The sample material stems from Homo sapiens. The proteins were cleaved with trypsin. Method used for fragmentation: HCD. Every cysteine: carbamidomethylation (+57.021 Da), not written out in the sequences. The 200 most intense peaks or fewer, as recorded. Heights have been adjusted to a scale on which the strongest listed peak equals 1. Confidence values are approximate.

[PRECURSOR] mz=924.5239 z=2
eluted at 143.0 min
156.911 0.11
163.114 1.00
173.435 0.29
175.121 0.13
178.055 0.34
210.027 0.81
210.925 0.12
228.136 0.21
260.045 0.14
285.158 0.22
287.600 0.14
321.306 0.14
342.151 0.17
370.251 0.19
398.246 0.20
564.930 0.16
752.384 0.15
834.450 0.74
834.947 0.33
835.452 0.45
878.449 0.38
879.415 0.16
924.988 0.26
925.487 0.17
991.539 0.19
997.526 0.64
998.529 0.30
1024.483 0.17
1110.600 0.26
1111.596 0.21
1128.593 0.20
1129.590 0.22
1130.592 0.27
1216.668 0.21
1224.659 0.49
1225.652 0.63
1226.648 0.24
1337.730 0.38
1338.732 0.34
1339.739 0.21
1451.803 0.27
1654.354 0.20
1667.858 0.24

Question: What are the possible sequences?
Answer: VANILINLYGMTAVLSR (very high)

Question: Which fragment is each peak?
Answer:
- 175.121: y1
- 285.158: b3
- 370.251: a4
- 398.246: b4
- 834.450: y8
- 835.452: y8 13C
- 997.526: y9
- 998.529: y9 13C
- 1110.600: y10
- 1111.596: y10 13C
- 1224.659: y11
- 1225.652: y11 13C
- 1226.648: y11 13C2
- 1337.730: y12
- 1338.732: y12 13C
- 1339.739: y12 13C2

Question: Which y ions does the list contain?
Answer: y1, y8, y9, y10, y11 and y12.

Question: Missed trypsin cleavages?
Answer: Count: 0.

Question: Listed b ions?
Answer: b3 and b4.